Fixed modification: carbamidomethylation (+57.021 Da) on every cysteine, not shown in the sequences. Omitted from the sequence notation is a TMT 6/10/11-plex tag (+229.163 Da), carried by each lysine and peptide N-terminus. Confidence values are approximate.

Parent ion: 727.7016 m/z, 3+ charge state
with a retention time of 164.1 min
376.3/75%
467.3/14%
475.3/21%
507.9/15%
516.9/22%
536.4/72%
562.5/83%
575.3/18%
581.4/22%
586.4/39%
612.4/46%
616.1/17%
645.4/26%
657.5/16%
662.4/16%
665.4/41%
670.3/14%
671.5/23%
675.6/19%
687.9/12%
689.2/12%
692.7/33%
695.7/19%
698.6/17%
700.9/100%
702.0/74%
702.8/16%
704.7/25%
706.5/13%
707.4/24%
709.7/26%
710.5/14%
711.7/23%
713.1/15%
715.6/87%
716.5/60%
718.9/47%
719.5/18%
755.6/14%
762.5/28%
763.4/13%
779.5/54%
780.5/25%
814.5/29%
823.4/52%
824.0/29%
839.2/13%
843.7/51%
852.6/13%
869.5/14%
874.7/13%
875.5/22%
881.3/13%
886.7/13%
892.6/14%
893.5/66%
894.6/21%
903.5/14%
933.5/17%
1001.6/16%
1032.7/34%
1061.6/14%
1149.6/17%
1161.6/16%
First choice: ELDQW[Dioxidation]VEQLNECK (confidence 90%)
Modified residues: dioxidation on W5
Molecular formula: C88[13C]8H151N21[15N]2O32S
Error: +0.2 ppm
Explained intensity: 33%
Bond coverage: 8 of 12
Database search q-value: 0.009
Taxon: Homo sapiens
Peak annotations: 376.3 [y1], 536.4 [y2], 779.5 [y4], 823.4 [b11++], 665.4 [y3], 1032.7 [b6], 814.5 [b11-H2O++], 762.5 [y4-NH3], 645.4 [b8++], 780.5 [y4 M+1], 516.9 [b6++], 581.4 [b7++], 875.5 [y5-NH3], 575.3 [y7++], 1149.6 [y7], 933.5 [b5], 1161.6 [b7], 507.9 [b6-H2O++], 892.6 [y5], 763.4 [y4-NH3 M+1]

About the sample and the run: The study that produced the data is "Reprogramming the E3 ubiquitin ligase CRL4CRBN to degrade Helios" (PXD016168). The material is from Homo sapiens. Experimental condition: run type: fraction series; strain: Jurkat; material: cells; health: T-cell acute lymphoblastic leukemia cell line; time: 4 hours; tmt channels: vehicle (DMSO) x3, ALV1 1 µM, ALV2 1 µM; fraction: 23. Digest: trypsin. Which instrument and fragmentation? Orbitrap Fusion Lumos and CID. The fragment scans are low resolution (about ±0.5 m/z).